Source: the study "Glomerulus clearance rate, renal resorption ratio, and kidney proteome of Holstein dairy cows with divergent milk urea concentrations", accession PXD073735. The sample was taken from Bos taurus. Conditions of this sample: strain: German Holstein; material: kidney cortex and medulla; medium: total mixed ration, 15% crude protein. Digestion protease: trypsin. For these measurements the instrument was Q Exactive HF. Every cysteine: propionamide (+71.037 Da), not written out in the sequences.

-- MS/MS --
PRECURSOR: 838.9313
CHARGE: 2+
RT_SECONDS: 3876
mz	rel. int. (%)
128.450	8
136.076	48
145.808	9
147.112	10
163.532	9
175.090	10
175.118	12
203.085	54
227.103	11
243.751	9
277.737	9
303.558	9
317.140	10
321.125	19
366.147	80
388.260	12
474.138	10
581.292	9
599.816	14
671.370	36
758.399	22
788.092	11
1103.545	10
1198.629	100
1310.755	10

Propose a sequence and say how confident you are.
AMYLPETLSPADQLK (0.99)

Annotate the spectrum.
{"y1": 147.112, "y3": 388.260, "y6": 671.370, "y7": 758.399, "y11": 1198.629, "y11^2": 599.816, "b2": 203.085, "b3": 366.147, "b10": 1103.545, "a2": 175.090, "int. PE": 227.103, "immonium Y": 136.076}

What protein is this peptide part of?
Mitochondrial proton/calcium exchanger protein (LETM1, Q0VCA3), residues 406 to 420.

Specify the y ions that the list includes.
y1, y3, y6, y7 and y11.